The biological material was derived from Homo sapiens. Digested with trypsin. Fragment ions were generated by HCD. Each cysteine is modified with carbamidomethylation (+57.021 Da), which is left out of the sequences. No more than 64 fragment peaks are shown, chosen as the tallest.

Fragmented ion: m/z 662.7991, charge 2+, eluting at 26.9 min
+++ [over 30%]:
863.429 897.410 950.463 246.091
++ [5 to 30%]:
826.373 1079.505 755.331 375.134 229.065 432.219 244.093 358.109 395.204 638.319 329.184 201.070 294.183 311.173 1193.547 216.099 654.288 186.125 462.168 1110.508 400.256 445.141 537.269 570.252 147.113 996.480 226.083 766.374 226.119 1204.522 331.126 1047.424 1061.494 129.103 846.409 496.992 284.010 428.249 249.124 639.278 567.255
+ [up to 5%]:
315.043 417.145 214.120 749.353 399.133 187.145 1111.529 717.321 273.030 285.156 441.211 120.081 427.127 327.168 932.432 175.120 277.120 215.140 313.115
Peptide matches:
- MNESPQTNEFK: 99%
PTMs: none
Molecular formula: C55H85N15O21S
Calculated mass: 1323.5765 Da
Protein: Phosphatidylinositol 3,4,5-trisphosphate 3-phosphatase TPTE2 (TPTE2, Q6XPS3)
Protein positions: 1-11
Order not fixed by the main ion series: N8-E9
Fragment annotation:
  120.08 immonium F
  129.10 y1-H2O+
  147.11 y1+
  216.10 int TN
  226.08 int NE-H2O
  226.12 int PQ
  229.07 b2-NH3+
  244.09 int NE
  246.09 b2+
  249.12 int EF-CO
  277.12 int EF
  294.18 y2+
  313.12 int NES-H2O
  327.17 int PQT
  331.13 int NES
  358.11 b3-NH3+
  375.13 b3+
  432.22 y7++
  441.21 int PQTN
  445.14 b4-NH3+
  462.17 b4+
  537.27 y4+
  570.25 int PQTNE
  638.32 y5+
  654.29 precursor-NH3++
  717.32 int PQTNEF
  749.35 y6-NH3+
  766.37 y6+
  846.41 y7-NH3+
  863.43 y7+
  950.46 y8+
  1061.49 y9-H2O+
  1079.51 y9+
  1193.55 y10+